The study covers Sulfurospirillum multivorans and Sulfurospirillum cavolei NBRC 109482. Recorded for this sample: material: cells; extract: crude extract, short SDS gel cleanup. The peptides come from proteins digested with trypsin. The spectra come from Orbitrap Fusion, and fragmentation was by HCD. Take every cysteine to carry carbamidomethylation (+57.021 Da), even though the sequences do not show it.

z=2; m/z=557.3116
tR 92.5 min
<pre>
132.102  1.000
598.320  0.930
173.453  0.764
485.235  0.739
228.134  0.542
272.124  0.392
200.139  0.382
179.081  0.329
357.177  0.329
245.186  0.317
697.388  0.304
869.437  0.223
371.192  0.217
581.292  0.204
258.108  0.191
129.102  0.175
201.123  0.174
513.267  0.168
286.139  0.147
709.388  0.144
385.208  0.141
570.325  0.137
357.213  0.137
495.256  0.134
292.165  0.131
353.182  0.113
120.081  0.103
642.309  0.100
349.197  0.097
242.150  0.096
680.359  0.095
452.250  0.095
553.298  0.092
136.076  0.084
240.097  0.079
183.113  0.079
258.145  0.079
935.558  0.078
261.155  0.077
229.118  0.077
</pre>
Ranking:
  NLEQIVGDIL, high
PTMs: none
Chemical formula: C49H84N12O17
Matched intensity: 70%
Backbone bonds with an ion: 7 of 9
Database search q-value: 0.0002
Organism: Sulfurospirillum multivorans
Labelled peaks: 132.102 is y1; 200.139 is a2; 201.123 is DI-CO internal; 228.134 is b2; 229.118 is DI internal; 240.097 is EQ-H2O internal; 242.150 is QI internal; 245.186 is y2; 258.108 is EQ internal; 272.124 is VGD internal; 286.139 is GDI internal; 353.182 is LEQ-H2O internal; 357.177 is b3; 371.192 is LEQ internal; 385.208 is IVGD internal; 485.235 is b4; 570.325 is a5; 581.292 is b5-NH3; 598.320 is b5; 680.359 is b6-NH3; 697.388 is b6; 869.437 is b8